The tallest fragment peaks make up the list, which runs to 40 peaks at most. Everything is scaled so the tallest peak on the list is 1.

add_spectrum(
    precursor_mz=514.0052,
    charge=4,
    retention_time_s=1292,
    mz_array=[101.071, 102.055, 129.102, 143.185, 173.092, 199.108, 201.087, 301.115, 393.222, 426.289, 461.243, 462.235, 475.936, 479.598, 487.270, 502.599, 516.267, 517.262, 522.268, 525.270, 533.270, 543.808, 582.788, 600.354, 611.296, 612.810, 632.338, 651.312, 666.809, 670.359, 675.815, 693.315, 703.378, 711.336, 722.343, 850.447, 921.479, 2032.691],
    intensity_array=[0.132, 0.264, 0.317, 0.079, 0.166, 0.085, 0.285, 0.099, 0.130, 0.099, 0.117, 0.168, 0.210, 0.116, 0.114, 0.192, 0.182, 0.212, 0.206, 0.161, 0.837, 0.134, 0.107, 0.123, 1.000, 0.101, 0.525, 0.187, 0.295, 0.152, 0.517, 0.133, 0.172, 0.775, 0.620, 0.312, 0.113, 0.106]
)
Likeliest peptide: KFDAAVAEGDQAKAEEAFR (confidence 0.99)
Mods: none
Chemical formula: C89H137N25O31
Theoretical neutral mass: 2051.9912 Da
Precursor mass error: +0.2 ppm
Intensity explained: 77%
Cleavages seen: 13 of 18
Taxon: Eubacterium maltosivorans
Assignments:
- y3, 393.222
- y4, 522.268
- y5, 651.312
- y6, 722.343
- y7, 850.447
- y8, 921.479
- y8++, 461.243
- y9++, 525.270
- y10++, 582.788
- y11++, 611.296
- y12++, 675.815
- y13++, 711.336
- b4, 462.235
- b5, 533.270
- b6, 632.338
- b7, 703.378
- y9-H2O++, 516.267
- y12-H2O++, 666.809
- AE-CO internal, 173.092
- AE internal, 201.087
- GDQ internal, 301.115
- Q immonium, 101.071
- E immonium, 102.055

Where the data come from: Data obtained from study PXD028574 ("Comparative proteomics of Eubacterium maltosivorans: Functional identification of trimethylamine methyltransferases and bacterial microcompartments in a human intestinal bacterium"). The sample originates from Eubacterium maltosivorans. The sample: material: cells; medium: basal medium with 2.5 g/L peptone and 2.5 g/L yeast extract; time: late exponential phase. The proteins underwent trypsin digestion. Spectra from Orbitrap Exploris 480, fragmentation method HCD.